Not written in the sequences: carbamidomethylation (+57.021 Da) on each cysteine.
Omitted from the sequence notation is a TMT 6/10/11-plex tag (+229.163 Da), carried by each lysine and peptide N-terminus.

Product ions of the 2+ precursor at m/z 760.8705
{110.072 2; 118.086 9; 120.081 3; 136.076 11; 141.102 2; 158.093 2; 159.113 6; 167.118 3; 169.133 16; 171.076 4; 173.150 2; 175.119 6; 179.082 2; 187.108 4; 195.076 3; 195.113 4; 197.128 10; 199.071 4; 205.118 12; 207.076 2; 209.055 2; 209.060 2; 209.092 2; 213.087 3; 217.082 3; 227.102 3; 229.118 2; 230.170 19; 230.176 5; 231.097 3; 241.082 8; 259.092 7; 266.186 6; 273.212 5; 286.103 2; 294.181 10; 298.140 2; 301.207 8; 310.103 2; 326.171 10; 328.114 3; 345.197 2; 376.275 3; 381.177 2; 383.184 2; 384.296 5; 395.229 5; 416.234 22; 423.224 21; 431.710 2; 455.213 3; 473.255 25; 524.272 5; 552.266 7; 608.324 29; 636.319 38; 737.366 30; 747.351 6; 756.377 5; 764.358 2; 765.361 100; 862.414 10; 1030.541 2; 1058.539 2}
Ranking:
- ADGYEPPVQ(deam)ESV: 95%
Formula: C64[13C]4H102N13[15N]O25
Monoisotopic mass: 1519.7245 Da
Error: +1.3 ppm
Intensity explained: 83%
Bond coverage: 9 of 11
Neutral mass: 1519.726 Da
Stretches of unproven order: P7-V8, Q9-E10
Fragment matches:
* 118.086 = y1
* 205.118 = y2
* 756.377 = y7
* 301.207 = b1
* 416.234 = b2
* 473.255 = b3
* 636.319 = b4
* 765.361 = b5
* 862.414 = b6
* 1058.539 = b8
* 187.108 = y2-H2O
* 747.351 = b5-H2O
* 273.212 = a1
* 608.324 = a4
* 737.366 = a5
* 1030.541 = a8
* 167.118 = int(PP-CO)
* 169.133 = int(PV-CO)
* 195.113 = int(PP)
* 197.128 = int(PV)
* 199.071 = int(ES-H2O)
* 209.092 = int(EP-H2O)
* 217.082 = int(ES)
* 227.102 = int(EP)
* 229.118 = int(VQ(deam))
* 231.097 = int(Q(deam)E-CO)
* 241.082 = int(Q(deam)E-H2O)
* 259.092 = int(Q(deam)E)
* 294.181 = int(PPV)
* 326.171 = int(PVQ(deam))
* 423.224 = int(EPPV)
* 455.213 = int(PVQ(deam)E)
* 552.266 = int(PPVQ(deam)E)
* 136.076 = Y immonium
* 230.170 = tag ion

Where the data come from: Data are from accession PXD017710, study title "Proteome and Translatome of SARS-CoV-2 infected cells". Species: Homo sapiens. Sample details: run type: fraction series; material: cells; fraction: 1. Peptides were generated by digestion with trypsin. Mass spectrometer: Q Exactive HF. Fragmentation method: HCD.